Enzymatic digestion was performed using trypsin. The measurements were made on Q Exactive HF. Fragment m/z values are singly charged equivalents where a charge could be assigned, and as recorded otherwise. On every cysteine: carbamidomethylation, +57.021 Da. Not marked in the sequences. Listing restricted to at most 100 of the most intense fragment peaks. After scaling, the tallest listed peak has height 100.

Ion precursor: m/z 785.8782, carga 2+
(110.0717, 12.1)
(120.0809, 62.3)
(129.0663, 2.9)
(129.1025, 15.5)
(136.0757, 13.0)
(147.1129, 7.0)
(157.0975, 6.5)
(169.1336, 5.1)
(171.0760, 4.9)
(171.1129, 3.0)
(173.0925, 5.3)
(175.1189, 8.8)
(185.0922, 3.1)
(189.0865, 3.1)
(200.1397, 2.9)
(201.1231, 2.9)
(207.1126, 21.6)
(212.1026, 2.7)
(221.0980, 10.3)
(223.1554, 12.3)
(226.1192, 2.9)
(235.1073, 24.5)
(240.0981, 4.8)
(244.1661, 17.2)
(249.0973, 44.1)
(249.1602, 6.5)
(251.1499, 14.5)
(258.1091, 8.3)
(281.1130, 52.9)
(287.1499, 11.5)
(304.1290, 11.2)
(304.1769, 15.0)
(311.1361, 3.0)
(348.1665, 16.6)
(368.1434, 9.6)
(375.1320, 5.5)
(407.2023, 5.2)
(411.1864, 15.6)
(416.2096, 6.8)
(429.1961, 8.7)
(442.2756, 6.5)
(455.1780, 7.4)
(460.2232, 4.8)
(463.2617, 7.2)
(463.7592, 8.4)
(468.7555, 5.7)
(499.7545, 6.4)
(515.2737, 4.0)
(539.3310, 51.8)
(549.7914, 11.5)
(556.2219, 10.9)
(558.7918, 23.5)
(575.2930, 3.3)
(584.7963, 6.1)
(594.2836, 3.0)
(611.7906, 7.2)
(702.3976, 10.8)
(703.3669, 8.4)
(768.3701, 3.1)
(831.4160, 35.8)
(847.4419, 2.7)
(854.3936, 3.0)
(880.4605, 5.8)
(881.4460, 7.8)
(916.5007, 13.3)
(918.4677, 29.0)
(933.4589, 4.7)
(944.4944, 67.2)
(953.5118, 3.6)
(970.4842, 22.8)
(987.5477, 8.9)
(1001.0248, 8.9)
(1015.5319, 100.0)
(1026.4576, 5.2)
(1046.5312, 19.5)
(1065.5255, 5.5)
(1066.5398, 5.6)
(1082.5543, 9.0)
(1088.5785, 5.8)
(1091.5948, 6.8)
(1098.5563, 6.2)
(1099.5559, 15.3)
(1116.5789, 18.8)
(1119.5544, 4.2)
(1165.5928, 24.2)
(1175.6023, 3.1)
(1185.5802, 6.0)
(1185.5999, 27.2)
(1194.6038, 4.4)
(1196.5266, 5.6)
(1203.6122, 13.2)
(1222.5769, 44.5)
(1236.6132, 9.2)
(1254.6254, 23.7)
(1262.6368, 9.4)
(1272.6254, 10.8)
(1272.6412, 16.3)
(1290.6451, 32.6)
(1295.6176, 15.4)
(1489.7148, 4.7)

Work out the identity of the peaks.
281.1130: y2, 368.1434: y3, 455.1780: y4, 556.2219: y5, 304.1769: b2, 515.2737: b4, 831.4160: b7, 416.2096: b7++, 944.4944: b8, 1015.5319: b9, 1116.5789: b10, 558.7918: b10++, 1203.6122: b11, 1290.6451: b12, 287.1499: b2-NH3, 407.2023: b7-H2O++, 499.7545: b9-NH3++, 1099.5559: b10-NH3, 549.7914: b10-H2O++, 1185.5999: b11-H2O, 1272.6254: b12-H2O, 916.5007: a8, 1088.5785: a10, 171.0760: int. ST-H2O, 173.0925: int. AT, 189.0865: int. ST, 207.1126: int. SF-CO, 212.1026: int. PN, 235.1073: int. SF, 120.0809: imm F

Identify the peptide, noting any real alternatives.
FRPNSTQLATSSFD (99%)

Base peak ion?
The annotation at m/z 1015.5319 is b9, which stands for the first 9 residues (FRPNSTQLA), charge 1+.